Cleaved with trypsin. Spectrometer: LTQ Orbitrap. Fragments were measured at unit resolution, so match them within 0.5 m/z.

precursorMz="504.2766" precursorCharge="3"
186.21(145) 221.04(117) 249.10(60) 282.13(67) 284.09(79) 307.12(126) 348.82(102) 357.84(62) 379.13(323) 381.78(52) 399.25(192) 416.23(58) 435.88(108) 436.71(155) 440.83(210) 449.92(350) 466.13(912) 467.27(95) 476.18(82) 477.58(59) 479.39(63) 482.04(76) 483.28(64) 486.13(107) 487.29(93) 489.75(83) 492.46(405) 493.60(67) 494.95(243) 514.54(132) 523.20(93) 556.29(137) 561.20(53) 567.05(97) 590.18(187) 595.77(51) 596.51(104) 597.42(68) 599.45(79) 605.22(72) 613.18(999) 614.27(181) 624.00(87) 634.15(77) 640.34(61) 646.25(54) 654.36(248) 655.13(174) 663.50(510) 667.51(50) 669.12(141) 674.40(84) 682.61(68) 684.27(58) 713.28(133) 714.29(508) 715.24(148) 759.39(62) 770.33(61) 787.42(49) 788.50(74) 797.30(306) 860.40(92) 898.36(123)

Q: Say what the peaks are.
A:
m/z 379.13: y3 +FGR
m/z 466.13: y4 +S
m/z 613.18: y5 +F
m/z 307.12: y5 2+
m/z 714.29: y6 +T
m/z 599.45: y10 2+
m/z 663.50: y11 2+ +K
m/z 684.27: b6
m/z 797.30: b7 +L
m/z 399.25: b7 2+
m/z 898.36: b8 +T
m/z 449.92: b8 2+
m/z 523.20: b9 2+ +F
m/z 567.05: b10 2+ +S
m/z 640.34: b11 2+ +F
m/z 590.18: y10-H2O 2+
m/z 654.36: y11-H2O 2+
m/z 467.27: y4 isotope
m/z 614.27: y5 isotope
m/z 715.24: y6 isotope

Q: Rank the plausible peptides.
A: GKKPWSLTFSFGR
Est. probability: 0.99

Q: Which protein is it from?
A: Fructose-bisphosphate aldolase (Os08g0120600, A3BP52), residues 290 to 302.

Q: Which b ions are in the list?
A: b6, b7, b8, b9, b10 and b11.

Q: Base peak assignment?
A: m/z 613.18 = y5; the last 5 residues (FSFGR), charge 1+.

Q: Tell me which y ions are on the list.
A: y3, y4, y5, y6, y10 and y11.